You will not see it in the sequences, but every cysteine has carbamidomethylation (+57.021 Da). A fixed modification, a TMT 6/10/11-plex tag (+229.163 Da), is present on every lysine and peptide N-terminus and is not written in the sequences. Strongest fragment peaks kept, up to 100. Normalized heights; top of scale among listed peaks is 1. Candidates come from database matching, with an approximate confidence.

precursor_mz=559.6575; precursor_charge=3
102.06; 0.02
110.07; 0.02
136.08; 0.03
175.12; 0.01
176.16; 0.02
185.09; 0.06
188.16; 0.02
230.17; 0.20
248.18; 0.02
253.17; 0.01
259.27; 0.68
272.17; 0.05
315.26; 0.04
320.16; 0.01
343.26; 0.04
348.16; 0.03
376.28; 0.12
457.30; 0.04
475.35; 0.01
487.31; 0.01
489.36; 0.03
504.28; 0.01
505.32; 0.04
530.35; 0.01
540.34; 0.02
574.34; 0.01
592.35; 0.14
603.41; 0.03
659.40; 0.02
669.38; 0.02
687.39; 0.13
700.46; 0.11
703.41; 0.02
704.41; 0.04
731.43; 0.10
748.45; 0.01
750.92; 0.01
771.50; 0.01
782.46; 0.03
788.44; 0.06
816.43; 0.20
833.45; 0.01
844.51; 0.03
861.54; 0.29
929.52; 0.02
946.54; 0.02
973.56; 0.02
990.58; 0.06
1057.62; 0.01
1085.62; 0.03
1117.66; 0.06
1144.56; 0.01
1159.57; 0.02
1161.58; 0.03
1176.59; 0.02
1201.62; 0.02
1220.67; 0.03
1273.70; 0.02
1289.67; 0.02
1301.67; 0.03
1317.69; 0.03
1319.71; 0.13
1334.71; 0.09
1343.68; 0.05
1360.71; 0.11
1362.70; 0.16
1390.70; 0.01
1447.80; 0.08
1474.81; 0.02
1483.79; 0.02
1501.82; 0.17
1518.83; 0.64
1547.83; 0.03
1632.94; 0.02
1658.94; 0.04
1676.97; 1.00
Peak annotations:
376.28  y(1)
505.32  y(2)
253.17  y(2)++
592.35  y(3)
748.45  y(4)
861.54  y(5)
990.58  y(6)
1220.67  y(8)
1334.71  y(9)
343.26  b(1)
457.30  b(2)
687.39  b(4)
816.43  b(5)
929.52  b(6)
1085.62  b(7)
487.31  y(2)-H2O
574.34  y(3)-H2O
731.43  y(4)-NH3
844.51  y(5)-NH3
973.56  y(6)-NH3
1317.69  y(9)-NH3
540.34  b(3)-H2O
669.38  b(4)-H2O
315.26  a(1)
530.35  a(3)
659.40  a(4)
788.44  a(5)
1057.62  a(7)
1676.97  precursor
102.06  imm. E
230.17  cleaved tag
Proposed sequence: LNTEEIRSEK
P(correct): 99%
PTMs: only the fixed ones
Precursor error: -0.2 ppm
Matched intensity: 49%
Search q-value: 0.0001
Precursor neutral mass: 1675.951 Da
Stretches of unproven order: T3-E4

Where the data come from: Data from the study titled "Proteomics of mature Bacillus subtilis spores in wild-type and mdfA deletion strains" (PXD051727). organism=Bacillus subtilis PY79. Recorded for this sample: strain: PY79; material: mature spores; extract: high pH reversed-phase peptide fraction; fraction: 3. Digestion was done with trypsin. Acquired on Orbitrap Fusion.